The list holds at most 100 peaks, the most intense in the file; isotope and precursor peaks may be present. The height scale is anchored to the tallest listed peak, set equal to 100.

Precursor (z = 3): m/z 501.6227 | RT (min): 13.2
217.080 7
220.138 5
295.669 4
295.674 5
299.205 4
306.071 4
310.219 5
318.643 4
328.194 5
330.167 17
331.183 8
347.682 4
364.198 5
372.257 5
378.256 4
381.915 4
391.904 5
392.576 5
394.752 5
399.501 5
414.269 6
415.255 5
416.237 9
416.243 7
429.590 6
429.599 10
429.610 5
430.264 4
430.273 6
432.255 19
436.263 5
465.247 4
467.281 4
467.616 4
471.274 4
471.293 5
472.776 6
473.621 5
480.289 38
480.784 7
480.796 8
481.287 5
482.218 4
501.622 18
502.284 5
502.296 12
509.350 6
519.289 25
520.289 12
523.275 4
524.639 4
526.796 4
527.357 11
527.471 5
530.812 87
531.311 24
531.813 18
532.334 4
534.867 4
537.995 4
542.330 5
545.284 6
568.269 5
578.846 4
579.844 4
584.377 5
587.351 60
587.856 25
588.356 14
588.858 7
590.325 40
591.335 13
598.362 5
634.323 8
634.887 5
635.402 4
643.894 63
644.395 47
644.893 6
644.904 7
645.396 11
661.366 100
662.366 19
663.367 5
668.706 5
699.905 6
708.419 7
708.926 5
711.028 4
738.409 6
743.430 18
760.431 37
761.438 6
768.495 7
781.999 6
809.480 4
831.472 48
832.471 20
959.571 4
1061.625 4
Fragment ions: 432.255 y3 +KER, 519.289 y4 +S, 590.325 y5 +A, 295.669 y5++, 661.366 y6 +A, 331.183 y6++, 760.431 y7 +V, 831.472 y8 +A, 416.237 y8++, 959.571 y9 +K, 480.289 y9++, 530.812 y10++ +T, 587.351 y11++ +I, 391.904 y11+++, 643.894 y12++ +L, 429.599 y12+++, 708.419 y13++ +E, 217.080 b2 +SE, 330.167 b3 +L, 743.430 b7, 471.274 y9-H2O++, 578.846 y11-NH3++, 634.887 y12-H2O++, 699.905 y13-NH3++, 501.622 p+++, 414.269 internal ITKA, 520.289 y4 M+1, 531.311 y10++ M+1, 531.813 y10++ M+2, 587.856 y11++ M+1, 588.356 y11++ M+2, 588.858 y11++ M+3, 644.395 y12++ M+1, 644.893 y12++ M+2, 662.366 y6 M+1, 663.367 y6 M+2, 708.926 y13++ M+1, 761.438 y7 M+1, 832.471 y8 M+1
Possible identities: {"SELITKAVAASKER": 0.99}
Error: -0.1 ppm
Share of listed intensity explained: 72%
Cleavages seen: 11 of 13
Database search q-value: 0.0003
Observed mass: 1501.846 Da

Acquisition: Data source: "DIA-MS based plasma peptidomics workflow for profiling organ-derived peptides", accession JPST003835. Sample species: Mus musculus. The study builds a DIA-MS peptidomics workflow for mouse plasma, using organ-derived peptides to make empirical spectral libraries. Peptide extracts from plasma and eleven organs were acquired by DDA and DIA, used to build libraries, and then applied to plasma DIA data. Sample conditions: material: muscle; extract: endogenous peptide extract. Digestion protocol: none (no protease). Instrument of acquisition: timsTOF HT.